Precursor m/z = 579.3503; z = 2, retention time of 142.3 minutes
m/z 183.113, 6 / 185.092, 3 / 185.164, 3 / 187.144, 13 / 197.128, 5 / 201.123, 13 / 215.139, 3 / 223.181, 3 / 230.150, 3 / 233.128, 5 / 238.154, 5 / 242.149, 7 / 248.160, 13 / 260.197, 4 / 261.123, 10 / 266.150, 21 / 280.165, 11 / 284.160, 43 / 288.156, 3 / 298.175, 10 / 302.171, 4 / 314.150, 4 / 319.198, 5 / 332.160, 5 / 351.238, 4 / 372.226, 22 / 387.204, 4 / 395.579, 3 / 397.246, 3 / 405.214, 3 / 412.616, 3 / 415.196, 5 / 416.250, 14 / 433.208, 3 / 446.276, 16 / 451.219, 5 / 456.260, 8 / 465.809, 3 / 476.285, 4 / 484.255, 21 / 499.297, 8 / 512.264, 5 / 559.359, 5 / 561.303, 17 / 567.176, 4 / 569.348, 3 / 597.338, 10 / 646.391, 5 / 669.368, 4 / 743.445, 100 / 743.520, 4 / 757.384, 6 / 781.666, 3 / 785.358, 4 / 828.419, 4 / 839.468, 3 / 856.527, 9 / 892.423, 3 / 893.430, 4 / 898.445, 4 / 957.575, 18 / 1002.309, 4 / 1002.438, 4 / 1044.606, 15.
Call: LSTLPSIWIK 0.99
Calculated mass: 1156.6856 Da
Backbone bonds with an ion: 8 of 9
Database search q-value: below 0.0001
Taxon: Chlorobaculum tepidum
Ion assignments: y6 (743.445); b3-H2O (284.160); y6²⁺ (372.226); internal PSIW (484.255); y8 (957.575); y3 (446.276); y9 (1044.606); b2 (201.123); internal TL-CO (187.144); internal LPS-H2O (280.165); internal PSIWI (597.338); internal LPS (298.175); y7 (856.527); b2-H2O (183.113); internal TL-H2O (197.128); y5 (646.391); y4 (559.359); y2 (260.197); b3 (302.171); internal SIW (387.204); internal TL (215.139); internal PS (185.092); b4-H2O (397.246)

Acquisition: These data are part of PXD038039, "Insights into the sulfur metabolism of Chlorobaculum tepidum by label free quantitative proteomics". The sample under study is from Chlorobaculum tepidum TLS. Sample conditions: material: whole cell lysate; time: 20 hours post incubation. Digested with trypsin. Fragmentation | HCD.